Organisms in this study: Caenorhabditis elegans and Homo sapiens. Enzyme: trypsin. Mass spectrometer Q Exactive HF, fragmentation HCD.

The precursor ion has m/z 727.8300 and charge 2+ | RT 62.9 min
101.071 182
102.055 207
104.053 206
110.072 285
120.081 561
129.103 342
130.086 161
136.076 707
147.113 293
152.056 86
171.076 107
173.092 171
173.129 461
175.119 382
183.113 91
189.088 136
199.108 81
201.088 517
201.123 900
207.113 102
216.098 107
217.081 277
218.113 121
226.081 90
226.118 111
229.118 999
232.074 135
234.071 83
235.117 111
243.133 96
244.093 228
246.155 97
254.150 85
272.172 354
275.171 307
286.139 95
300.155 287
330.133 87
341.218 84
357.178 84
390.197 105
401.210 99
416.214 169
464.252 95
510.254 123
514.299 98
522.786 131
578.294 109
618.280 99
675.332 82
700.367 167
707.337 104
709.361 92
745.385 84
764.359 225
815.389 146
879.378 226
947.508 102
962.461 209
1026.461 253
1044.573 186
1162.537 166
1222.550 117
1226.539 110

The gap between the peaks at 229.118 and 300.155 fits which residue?
The peaks are 71.037 apart, matching alanine (A) with residue mass 71.037.

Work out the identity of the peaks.
147.113 (y1 +K), 464.252 (y4 +GM(+15.99)I), 578.294 (y5 +N), 707.337 (y6 +E), 764.359 (y7 +G), 879.378 (y8 +D), 1026.461 (y9 +F), 1226.539 (y11 +AE), 229.118 (b2 +VE), 300.155 (b3 +A), 129.103 (y1-H2O), 130.086 (y1-NH3), 514.299 (y5-CH4SO), 815.389 (y8-CH4SO), 962.461 (y9-CH4SO), 1162.537 (y11-CH4SO), 201.123 (a2), 102.055 (imm E), 104.053 (imm M), 120.081 (imm F)

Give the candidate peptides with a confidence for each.
VEAEFDGENGM(+15.99)IK (confidence 99%)

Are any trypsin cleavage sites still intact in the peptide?
The peptide contains none.

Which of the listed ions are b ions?
b2 and b3.

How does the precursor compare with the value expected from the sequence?
Theoretical m/z 727.8270; mass error +4.1 ppm.